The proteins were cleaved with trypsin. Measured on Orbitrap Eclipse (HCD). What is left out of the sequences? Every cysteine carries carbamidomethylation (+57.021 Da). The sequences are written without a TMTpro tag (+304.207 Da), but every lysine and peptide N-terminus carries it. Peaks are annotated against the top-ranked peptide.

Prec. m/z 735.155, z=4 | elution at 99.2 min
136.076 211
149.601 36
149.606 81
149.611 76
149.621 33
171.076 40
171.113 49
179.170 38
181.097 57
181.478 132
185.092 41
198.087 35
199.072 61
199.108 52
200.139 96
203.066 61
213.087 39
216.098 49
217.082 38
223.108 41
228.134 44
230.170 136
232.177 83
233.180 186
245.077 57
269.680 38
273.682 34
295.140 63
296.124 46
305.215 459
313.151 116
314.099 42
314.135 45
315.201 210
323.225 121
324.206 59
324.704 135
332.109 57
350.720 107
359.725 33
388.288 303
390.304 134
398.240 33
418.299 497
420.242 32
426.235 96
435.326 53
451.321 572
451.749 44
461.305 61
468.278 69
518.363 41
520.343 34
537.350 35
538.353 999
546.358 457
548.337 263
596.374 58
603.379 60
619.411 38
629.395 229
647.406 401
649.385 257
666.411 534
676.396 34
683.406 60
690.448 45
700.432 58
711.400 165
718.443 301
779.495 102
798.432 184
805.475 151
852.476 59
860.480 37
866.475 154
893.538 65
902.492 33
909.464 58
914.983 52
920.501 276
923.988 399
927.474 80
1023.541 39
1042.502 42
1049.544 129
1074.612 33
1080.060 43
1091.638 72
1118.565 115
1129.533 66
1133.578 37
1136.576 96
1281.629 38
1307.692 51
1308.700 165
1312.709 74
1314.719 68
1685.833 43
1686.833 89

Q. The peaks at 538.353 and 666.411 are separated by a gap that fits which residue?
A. The two peaks differ by 128.058; this matches glutamine (Q), residue mass 128.059.

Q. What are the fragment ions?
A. 538.353 y2 | 451.321 y1 | 666.411 y3 | 418.299 b1 | 305.215 intact tag | 546.358 b2 | 647.406 b3 | 923.988 b11^2 | 718.443 b4 | 920.501 b6 | 548.337 KD internal | 649.385 y3-17 | 629.395 b3-18 | 136.076 imm Y | 798.432 SYKD internal | 711.400 YKD internal | 866.475 b10^2 | 805.475 b5 | 324.704 y3-18^2 | 390.304 a1 | 1049.544 b7 | 313.151 PTN internal | 1118.565 b8-18 | 779.495 y4 | 200.139 NI-28 internal | 426.235 PTNI internal | 1136.576 b8 | 1091.638 y7 | 893.538 y5 | 295.140 PTN-18 internal | 203.066 SD internal | 199.072 ES-18 internal | 683.406 SYK internal | 700.432 b4-18 | 596.374 YK internal | 245.077 DE internal | 181.097 PT-18 internal | 332.109 SDE internal | 914.983 b11-18^2 | 199.108 PT internal | 216.098 TN internal | 171.113 PT-28 internal | 296.124 DPT-18 internal | 314.135 DPT internal | 690.448 a4 | 228.134 NI internal | 1080.060 b14^2 | 314.099 SDE-18 internal | 518.363 a2 | 185.092 DP-28 internal | 213.087 DP internal | 619.411 a3 | 1281.629 b9-18 | 217.082 ES internal | 269.680 y2^2 | 198.087 TN-18 internal | 520.343 y2-18 | 1074.612 y7-17 | 902.492 b6-18

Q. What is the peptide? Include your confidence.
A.
1) LQTASDESYKDPTNIQSK (prob. 0.99)

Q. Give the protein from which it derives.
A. Spectrin alpha chain, non-erythrocytic 1 (SPTAN1, Q13813, Homo sapiens), residues 1571 to 1588 (not unique: other genes encoding it, 1).

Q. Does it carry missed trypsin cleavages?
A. missed=1; after K10.

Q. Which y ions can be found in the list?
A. y1, y2, y3, y4, y5 and y7.